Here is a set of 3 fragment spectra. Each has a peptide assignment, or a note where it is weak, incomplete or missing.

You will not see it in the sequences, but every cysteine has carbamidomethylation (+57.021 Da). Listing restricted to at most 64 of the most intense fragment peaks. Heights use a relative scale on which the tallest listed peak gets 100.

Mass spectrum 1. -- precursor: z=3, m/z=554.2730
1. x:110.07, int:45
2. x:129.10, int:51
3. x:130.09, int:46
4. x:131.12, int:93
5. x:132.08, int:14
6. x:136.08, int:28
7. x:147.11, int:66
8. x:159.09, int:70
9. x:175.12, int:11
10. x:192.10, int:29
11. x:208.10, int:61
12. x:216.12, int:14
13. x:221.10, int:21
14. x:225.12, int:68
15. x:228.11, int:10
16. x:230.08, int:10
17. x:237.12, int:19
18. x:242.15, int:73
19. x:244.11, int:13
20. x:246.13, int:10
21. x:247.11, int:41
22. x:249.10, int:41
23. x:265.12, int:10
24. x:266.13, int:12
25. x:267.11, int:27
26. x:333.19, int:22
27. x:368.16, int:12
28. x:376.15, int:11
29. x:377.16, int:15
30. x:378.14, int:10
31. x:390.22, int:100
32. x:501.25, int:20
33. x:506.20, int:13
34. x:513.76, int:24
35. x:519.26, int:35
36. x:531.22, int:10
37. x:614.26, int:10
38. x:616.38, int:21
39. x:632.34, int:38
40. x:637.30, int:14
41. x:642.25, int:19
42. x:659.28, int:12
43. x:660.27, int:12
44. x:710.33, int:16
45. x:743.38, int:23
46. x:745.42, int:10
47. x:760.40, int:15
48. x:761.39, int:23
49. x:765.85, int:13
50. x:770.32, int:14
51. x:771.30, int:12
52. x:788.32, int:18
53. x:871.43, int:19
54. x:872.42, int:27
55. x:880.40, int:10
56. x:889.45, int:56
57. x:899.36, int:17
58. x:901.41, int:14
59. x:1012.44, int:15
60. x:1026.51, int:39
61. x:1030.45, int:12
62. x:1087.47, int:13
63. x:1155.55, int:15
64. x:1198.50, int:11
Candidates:
1. LQYTEHQ[+0.9840]QLEGWK | 75%
2. LQYTEHQQ[+0.9840]LEGWK | 25%
These differ only in where the modification sits.
Source protein: Upstream-binding protein 1 (UBP1, Q9NZI7)
Location: 126-138
Peaks accounted for under the best match: H immonium at 110.07, y1-H2O at 129.10, y1-NH3 at 130.09, Y immonium at 136.08, y1 at 147.11, W immonium at 159.09, internal-GW-CO at 216.12, b2-NH3 at 225.12, internal-YT-CO at 237.12, b2 at 242.15, internal-GW at 244.11, internal-YT-H2O at 247.11, internal-EH-H2O at 249.10, internal-YT at 265.12, internal-EH at 267.11, y2 at 333.19, internal-TEH at 368.16, y3 at 390.22, y4-H2O at 501.25, y8^2 at 513.76, y4 at 519.26, internal-YTEH at 531.22, y5 at 632.34, y11^2 at 710.33, y6-NH3 at 743.38, y6 at 760.40, y12-NH3^2 at 765.85, y7-H2O at 871.43, y7-NH3 at 872.42, y7 at 889.45, b7 at 901.41, b8-NH3 at 1012.44, y8 at 1026.51, y9 at 1155.55

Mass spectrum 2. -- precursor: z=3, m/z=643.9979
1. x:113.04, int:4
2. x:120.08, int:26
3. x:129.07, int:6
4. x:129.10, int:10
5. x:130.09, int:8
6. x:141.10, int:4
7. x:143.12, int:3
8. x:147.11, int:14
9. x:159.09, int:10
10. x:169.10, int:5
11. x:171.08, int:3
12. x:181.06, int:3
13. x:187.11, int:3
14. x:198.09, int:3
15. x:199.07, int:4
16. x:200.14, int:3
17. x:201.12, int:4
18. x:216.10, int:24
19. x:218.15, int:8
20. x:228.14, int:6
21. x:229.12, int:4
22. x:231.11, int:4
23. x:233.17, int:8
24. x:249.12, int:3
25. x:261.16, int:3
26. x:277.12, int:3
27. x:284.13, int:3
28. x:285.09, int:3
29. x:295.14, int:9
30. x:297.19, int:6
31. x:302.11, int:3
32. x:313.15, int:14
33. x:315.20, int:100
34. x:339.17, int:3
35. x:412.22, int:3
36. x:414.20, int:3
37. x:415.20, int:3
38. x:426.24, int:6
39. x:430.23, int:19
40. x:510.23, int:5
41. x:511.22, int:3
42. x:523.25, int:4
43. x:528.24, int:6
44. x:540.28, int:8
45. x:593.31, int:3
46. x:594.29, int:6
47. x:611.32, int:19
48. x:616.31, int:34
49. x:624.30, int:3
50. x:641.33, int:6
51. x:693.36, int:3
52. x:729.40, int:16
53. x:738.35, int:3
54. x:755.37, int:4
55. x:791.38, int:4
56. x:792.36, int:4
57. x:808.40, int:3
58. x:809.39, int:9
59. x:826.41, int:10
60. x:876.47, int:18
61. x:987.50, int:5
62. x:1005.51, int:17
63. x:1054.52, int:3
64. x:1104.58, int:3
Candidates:
1. TNPSQLNAVEFLWDPAK | 99%
Chemical formula: C88H132N22O27
Precursor error: +4.5 ppm
Source protein: Upstream-binding protein 1 (UBP1, Q9NZI7)
Location: 162-178
Peaks accounted for: F immonium at 120.08, y1-H2O at 129.10, y1-NH3 at 130.09, internal-PA-CO at 141.10, y1 at 147.11, W immonium at 159.09, internal-PA at 169.10, b2-H2O at 198.09, b2-NH3 at 199.07, y2-H2O at 200.14, y2-NH3 at 201.12, b2 at 216.10, y2 at 218.15, internal-LN at 228.14, internal-VE at 229.12, internal-FL-CO at 233.17, internal-EF-CO at 249.12, internal-FL at 261.16, internal-EF at 277.12, internal-DPA at 284.13, b3-H2O at 295.14, y3-H2O at 297.19, internal-WD at 302.11, b3 at 313.15, y3 at 315.20, y4-H2O at 412.22, internal-LWD at 415.20, internal-PSQL at 426.24, y4 at 430.23, b5-H2O at 510.23, b5-NH3 at 511.22, b5 at 528.24, internal-PSQLN at 540.28, internal-PSQLNA at 611.32, y5 at 616.31, b6-NH3 at 624.30, b6 at 641.33, y12-NH3^2 at 693.36, y6 at 729.40, b7-NH3 at 738.35, b7 at 755.37, b8-H2O at 808.40, b8-NH3 at 809.39, b8 at 826.41, y7 at 876.47, y8-H2O at 987.50, y8 at 1005.51, b10 at 1054.52, y9 at 1104.58

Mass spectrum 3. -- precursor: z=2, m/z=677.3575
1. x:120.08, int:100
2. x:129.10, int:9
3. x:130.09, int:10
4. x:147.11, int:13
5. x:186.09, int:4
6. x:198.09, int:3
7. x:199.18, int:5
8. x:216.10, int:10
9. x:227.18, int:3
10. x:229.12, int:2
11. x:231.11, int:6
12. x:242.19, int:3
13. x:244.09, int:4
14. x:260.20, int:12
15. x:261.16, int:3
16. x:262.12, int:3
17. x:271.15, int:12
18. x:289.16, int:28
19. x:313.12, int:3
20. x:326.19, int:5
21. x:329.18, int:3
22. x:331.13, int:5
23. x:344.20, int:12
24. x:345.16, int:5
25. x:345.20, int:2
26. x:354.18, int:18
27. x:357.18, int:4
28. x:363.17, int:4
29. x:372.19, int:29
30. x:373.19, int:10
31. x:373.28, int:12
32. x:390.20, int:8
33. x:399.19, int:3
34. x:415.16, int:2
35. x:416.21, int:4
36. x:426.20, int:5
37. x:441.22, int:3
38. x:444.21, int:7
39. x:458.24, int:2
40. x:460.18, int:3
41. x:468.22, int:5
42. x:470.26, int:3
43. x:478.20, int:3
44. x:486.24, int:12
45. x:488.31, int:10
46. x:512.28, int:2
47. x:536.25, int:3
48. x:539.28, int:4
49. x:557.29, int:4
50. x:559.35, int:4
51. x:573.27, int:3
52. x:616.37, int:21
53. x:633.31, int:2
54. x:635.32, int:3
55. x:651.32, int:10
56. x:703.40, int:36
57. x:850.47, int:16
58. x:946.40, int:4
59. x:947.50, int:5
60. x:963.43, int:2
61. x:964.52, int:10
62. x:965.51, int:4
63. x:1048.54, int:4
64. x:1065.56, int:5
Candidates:
1. [+42.0106]-LFSNFSGADLLK | 99%
Chemical formula: C63H96N14O19
Precursor error: +2.1 ppm
Source protein: Upstream-binding protein 1 (UBP1, Q9NZI7)
Location: 388-399
Peaks accounted for: F immonium at 120.08, y1-H2O at 129.10, y1-NH3 at 130.09, y1 at 147.11, internal-SGA-H2O at 198.09, internal-LL-CO at 199.18, internal-SGA at 216.10, internal-LL at 227.18, internal-DL at 229.12, y2-H2O at 242.19, internal-GAD at 244.09, y2 at 260.20, internal-NF at 262.12, internal-SGAD at 331.13, internal-GADL at 357.18, internal-FSGA at 363.17, b3-H2O at 372.19, y3 at 373.28, b3 at 390.20, b4-H2O at 486.24, y4 at 488.31, y5 at 559.35, y6 at 616.37, b5-H2O at 633.31, b5 at 651.32, y7 at 703.40, y8 at 850.47, b9-H2O at 963.43, y9 at 964.52

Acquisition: Organism(s): Homo sapiens. Peptides were produced with trypsin as the protease. Method used for fragmentation: HCD.